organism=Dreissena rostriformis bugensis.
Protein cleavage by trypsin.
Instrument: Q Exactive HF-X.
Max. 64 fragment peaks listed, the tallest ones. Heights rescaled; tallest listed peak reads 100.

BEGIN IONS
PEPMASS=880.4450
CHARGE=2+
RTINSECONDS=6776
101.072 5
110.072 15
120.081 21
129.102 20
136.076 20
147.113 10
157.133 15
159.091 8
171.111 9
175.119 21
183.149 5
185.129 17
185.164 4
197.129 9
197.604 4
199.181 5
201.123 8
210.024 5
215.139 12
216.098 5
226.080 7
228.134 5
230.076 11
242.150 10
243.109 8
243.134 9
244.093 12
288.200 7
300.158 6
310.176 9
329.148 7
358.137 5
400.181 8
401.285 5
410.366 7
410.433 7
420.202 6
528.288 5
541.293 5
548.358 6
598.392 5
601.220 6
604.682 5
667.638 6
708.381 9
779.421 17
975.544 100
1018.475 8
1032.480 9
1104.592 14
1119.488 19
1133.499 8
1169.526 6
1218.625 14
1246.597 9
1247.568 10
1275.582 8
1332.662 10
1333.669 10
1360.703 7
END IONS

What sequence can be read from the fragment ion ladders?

The precursor m/z of 880.4450 at charge 2+ translates to a neutral mass of 1758.875 Da.

y series, read from the C-terminus, beginning at water plus a proton (19.018):
y1 175.119: +156.101 = R
y2 288.200: +113.081 = L/I
y3 401.285: +113.085 = L/I
y4 548.358: +147.073 = F
y5 708.381: +160.023 = C(+57.02)
y6 779.421: +71.040 = A
y8 975.544: +196.123 = a gap (could be P + V, in either order)
y9 1104.592: +129.048 = E
y10 1218.625: +114.033 = N
y11 1332.662: +114.037 = N
Beyond the last y ion, up to the whole peptide (MH+): 427.22 = a gap (residues unknown)

b-ion series, N-terminus onward, starting at 1.007 (a proton):
b2 185.129: +184.122 = a gap (could be A + L/I, in either order)
b3 300.158: +115.029 = D

b 300.158 plus y 1332.662 differs from the neutral mass plus two protons by 128.07 = Q

The steps fix {184.122}DQNNE{196.123}AC[Carbamidomethyl]FLLR, where a mass stands for residues that they leave open. Read L as L or I.

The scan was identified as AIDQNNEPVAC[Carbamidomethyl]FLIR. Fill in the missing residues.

Gap 184.122 -> AI (184.121)
Gap 196.123 -> PV (196.121)
Peptide mass: 1758.872 Da (calculated).

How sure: firm, 99%
Marked peaks:
101.072	immonium Q
120.081	immonium F
157.133	a2
171.111	internal-VA
175.119	y1
185.129	b2
197.129	internal-PV
216.098	internal-DQ-CO
243.109	internal-QN
244.093	internal-DQ
288.200	y2
300.158	b3
358.137	internal-DQN
401.285	y3
548.358	y4
708.381	y5
779.421	y6
975.544	y8
1104.592	y9
1218.625	y10
1332.662	y11
1333.669	y11 M+1